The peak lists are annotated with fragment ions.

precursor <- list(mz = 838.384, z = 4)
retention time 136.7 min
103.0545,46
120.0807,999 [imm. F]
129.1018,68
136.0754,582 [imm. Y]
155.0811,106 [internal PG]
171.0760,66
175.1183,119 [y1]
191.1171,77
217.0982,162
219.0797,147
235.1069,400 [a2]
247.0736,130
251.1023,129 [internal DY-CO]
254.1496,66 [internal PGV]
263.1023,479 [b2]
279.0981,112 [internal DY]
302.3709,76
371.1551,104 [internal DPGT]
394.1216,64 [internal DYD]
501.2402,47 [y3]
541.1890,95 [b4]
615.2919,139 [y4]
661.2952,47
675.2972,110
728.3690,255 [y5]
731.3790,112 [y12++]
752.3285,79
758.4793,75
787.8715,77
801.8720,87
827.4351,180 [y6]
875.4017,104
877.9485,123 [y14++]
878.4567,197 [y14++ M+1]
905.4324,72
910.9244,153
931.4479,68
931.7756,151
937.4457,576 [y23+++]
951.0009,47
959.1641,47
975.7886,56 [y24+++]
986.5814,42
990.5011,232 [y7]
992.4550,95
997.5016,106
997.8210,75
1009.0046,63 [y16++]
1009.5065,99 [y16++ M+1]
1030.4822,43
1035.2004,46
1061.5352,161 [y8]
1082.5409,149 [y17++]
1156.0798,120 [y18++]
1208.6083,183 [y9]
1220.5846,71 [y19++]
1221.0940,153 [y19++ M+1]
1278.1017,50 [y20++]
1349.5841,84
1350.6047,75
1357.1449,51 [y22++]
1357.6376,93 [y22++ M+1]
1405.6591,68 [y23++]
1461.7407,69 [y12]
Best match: FDYDPGTDEFFFDRHPGVFAYVLNYYR
Confidence: 99%
Modifications: none
Explained intensity: 73%
Cleavages seen: 19 of 26
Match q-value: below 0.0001
Neutral mass: 3349.507 Da

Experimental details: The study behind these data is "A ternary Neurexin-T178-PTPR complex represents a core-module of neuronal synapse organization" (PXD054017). Species in the dataset: Mus musculus and Rattus norvegicus. Brain or neuron membrane fractions solubilized in CL-91, affinity-purified, run briefly on SDS-PAGE, lanes cut in two sections, in-gel trypsin digest; nanoLC C18, acetic acid/acetonitrile gradient, Orbitrap Elite (CID top10) or Q Exactive HF-X (HCD top25), positive mode. The sample: material: brain membrane fraction; treatment: none (input membranes); method: Q Exactive HF-X, HCD top25. Digest: trypsin. The experiment used HCD for fragmentation.